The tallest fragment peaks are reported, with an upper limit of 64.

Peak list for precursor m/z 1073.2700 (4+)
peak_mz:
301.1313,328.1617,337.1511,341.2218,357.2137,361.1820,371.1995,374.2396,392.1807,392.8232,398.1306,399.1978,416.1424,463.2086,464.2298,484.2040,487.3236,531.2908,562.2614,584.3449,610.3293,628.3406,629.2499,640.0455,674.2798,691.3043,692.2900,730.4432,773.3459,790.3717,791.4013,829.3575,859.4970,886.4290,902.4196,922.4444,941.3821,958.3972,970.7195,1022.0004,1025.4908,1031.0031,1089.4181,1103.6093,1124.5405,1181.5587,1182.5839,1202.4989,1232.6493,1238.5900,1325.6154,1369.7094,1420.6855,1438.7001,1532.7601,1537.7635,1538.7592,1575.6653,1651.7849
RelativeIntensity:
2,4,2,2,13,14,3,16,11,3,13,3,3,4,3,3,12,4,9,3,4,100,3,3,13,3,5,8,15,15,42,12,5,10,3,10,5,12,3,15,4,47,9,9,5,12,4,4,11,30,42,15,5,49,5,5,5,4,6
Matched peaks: 357.2137: internal KDL, 361.1820: y(3)+, 392.1807: internal DLY, 531.2908: y(5)+, 610.3293: y(6)-H2O+, 628.3406: y(6)+, 773.3459: b(13)-H2O++, 791.4013: y(7)+, 922.4444: y(8)+, 1124.5405: y(10)+, 1181.5587: y(11)+, 1238.5900: y(12)+, 1325.6154: y(13)+, 1420.6855: y(14)-H2O+, 1438.7001: y(14)+, 1537.7635: y(15)+, 1538.7592: y(15)+ isotope
Likeliest peptide: HETTFNSIMKC[Carbamidomethyl]DVDIRKDLYANTVLSGGTTMYPGIADR (90%)
PTMs: carbamidomethylation on C11; Molecular formula: C184H293N51O61S3; Calculated monoisotopic mass: 4289.0555 Da; Precursor mass error: -1.1 ppm; Intensity explained: 54%; Measured neutral mass: 4289.051 Da; Order not shown by the fragments: H1-T23, G34-I35, A36-R38

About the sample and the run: The sample was prepared from Homo sapiens. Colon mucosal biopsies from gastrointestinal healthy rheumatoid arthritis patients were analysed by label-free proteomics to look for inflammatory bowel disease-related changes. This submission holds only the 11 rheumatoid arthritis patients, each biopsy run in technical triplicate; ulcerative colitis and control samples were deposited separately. The sample: material: colon mucosa biopsy; clinical group: rheumatoid arthritis, gastrointestinal healthy; method: label-free LC-MS/MS, Q Exactive Plus, positive DDA. Peptides were fragmented with HCD.